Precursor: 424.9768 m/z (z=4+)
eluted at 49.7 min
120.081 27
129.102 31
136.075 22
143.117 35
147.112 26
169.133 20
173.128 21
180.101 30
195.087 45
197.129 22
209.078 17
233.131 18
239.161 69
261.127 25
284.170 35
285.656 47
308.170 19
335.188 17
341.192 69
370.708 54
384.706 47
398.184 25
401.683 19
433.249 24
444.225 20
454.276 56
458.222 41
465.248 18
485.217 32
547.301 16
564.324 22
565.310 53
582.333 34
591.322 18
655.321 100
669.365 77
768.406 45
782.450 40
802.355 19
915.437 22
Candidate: IM(ox)HSLGLM(ox)LSQLGHK (prob. 0.99)
Modified residues: oxidation on M2 and oxidation on M8; Molecular formula: C73H125N21O21S2; Calculated mass: 1695.8800 Da; Error: -1.1 ppm; Bonds covered: 12 of 14; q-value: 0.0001; Precursor neutral mass: 1695.878 Da
Peak identities: b6+ = 655.321 | y6+ = 669.365 | y3+ = 341.192 | y4+ = 454.276 | y5-NH3+ = 565.310 | b7++ = 384.706 | internal GH = 195.087 | b7+ = 768.406 | b8++ = 458.222 | y7+ = 782.450 | y2+ = 284.170 | y5+ = 582.333 | b4+ = 485.217 | y1-H2O+ = 129.102 | y1+ = 147.112 | b2+ = 261.127 | b3+ = 398.184 | y8-CH4SO++ = 433.249 | b2-CH4SO+ = 197.129 | b8+ = 915.437 | internal LGH = 308.170 | a2+ = 233.131 | y8++ = 465.248 | b6-CH4SO+ = 591.322 | y6++ = 335.188

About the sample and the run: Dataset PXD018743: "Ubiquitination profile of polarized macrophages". The biological source of the sample is Mus musculus. Sample details: material: macrophages; treatment: interleukin-4; extract: K-ε-GG ubiquitin remnant peptide enrichment. Enzyme: trypsin. Setup: Q Exactive, HCD.